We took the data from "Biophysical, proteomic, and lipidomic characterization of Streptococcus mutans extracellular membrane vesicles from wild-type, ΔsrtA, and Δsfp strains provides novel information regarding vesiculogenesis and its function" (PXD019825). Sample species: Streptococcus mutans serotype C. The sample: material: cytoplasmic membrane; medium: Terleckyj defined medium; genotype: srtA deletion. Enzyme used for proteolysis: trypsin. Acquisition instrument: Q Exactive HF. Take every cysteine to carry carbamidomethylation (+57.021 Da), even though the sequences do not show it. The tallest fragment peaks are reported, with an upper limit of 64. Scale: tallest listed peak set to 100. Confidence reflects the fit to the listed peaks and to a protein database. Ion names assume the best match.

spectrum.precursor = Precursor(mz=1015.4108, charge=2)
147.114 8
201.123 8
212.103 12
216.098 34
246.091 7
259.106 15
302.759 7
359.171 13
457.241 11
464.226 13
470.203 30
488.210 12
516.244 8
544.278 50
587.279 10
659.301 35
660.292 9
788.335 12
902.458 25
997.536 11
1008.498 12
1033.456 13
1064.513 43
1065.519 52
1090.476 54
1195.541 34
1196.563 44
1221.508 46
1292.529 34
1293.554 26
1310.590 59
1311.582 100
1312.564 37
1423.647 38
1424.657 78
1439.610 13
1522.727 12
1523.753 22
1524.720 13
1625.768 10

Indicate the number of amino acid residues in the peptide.
Length: 18 residues.

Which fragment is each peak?
y1 147.114 | y3 457.241 | y4 544.278 | y5 659.301 | y6 788.335 | y9 1033.456 | y10 1090.476 | y11 1221.508 | y12 1292.529 | y13 1439.610 | b2 216.098 | int. MGG 246.091

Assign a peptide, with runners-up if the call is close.
1. TNMDEFAMGGSTEN[Deamidated]SYFK	very strong

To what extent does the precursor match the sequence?
Using the theoretical m/z of 1015.4113, one obtains an error of -0.5 ppm.

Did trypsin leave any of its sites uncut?
No, none.